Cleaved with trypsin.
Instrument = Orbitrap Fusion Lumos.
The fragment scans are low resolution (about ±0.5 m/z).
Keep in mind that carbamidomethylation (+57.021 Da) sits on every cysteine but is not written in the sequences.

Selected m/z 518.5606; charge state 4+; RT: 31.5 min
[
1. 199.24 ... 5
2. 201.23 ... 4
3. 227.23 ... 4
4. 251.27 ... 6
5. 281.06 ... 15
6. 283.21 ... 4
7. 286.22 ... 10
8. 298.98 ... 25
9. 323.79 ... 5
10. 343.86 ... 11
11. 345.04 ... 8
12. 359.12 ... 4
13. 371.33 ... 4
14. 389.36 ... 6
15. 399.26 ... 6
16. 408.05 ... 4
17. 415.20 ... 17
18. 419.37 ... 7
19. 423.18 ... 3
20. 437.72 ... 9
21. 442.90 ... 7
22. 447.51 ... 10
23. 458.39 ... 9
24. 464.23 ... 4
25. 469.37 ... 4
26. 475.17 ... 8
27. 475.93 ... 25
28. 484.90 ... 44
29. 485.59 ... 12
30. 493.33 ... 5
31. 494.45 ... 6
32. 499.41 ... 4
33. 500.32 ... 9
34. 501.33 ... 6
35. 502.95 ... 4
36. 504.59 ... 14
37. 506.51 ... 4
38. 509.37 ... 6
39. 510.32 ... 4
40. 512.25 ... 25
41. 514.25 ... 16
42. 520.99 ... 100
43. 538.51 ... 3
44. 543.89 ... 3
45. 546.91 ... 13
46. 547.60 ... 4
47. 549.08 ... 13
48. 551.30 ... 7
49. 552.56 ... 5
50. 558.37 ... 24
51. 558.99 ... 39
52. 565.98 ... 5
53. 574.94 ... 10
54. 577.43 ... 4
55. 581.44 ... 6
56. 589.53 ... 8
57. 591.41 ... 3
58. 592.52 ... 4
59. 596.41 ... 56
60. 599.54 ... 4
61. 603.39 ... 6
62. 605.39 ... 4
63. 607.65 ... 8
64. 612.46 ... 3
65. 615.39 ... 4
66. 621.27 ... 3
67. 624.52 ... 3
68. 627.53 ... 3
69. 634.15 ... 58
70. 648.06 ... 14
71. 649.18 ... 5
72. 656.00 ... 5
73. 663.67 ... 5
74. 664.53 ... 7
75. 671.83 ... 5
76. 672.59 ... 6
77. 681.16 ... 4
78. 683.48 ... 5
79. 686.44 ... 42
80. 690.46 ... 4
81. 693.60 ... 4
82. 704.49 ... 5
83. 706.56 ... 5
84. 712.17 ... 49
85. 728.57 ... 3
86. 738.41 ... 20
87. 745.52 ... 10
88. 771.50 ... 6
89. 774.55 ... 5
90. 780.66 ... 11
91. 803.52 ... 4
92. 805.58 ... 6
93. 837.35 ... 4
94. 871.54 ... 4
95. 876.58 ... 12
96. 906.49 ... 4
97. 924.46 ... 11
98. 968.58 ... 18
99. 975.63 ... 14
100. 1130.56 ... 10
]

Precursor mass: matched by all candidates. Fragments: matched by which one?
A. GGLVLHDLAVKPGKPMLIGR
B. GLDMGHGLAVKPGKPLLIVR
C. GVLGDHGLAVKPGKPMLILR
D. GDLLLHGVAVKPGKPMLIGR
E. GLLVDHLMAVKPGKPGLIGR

Answer: D
Matches among the b and y ions: 25 for A, 11 for B, 7 for C, 33 for D and 13 for E.

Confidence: very high
Assigned peaks: y15^3+ (520.99); y12^2+ (634.15); y17^3+ (596.41); y14^2+ (712.17); y9^2+ (484.90); y6 (686.44); b5 (512.25); y16^3+ (558.37); y9 (968.58); parent-H2O^4+ (514.25); b10 (975.63); y10^2+ (549.08); b9 (876.58); y6^2+ (343.86); y15^2+ (780.66); b3 (286.22); y4 (458.39); y5 or y11-H2O^2+ (589.53); b4 (399.26); b8 (805.58); y13^2+ (683.48); b7 (706.56); y8 (871.54); b14^2+ (693.60)